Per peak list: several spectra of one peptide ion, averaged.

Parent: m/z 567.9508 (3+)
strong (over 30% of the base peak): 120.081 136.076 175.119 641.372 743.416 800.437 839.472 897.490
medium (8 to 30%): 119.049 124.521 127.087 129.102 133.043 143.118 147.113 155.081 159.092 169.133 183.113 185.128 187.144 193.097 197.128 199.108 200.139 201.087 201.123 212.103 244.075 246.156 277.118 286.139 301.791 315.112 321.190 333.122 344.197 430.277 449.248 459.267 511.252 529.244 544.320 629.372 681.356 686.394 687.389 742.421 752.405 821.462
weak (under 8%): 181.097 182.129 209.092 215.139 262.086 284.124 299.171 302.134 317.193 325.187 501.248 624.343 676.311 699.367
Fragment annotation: y9 800.437; imm(F) 120.081; y10 897.490; y8 743.416; y1 175.119; y10^2 449.248; b5 529.244; y4 459.267; internal PGG 212.103; b3 333.122; b3-18 315.112; y7 686.394; internal PVF 344.197; y2 246.156; y6 629.372; a1 133.043; b2-18 244.075; y7 isotope 687.389; b6 676.311; b2 262.086; internal EPG 284.124; a5 501.248
Proposed peptide: C(cam)TAPVFEPGGGGINVAR
Match probability: 99%
Modified residues: carbamidomethylation on C1
Chemical formula: C73H116N22O23S
Calculated monoisotopic mass: 1700.8304 Da
Share of listed intensity explained: 42%
Bonds covered: 12 of 16
Taxon: Escherichia coli

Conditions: Source species: Escherichia coli. Fragmentation: HCD.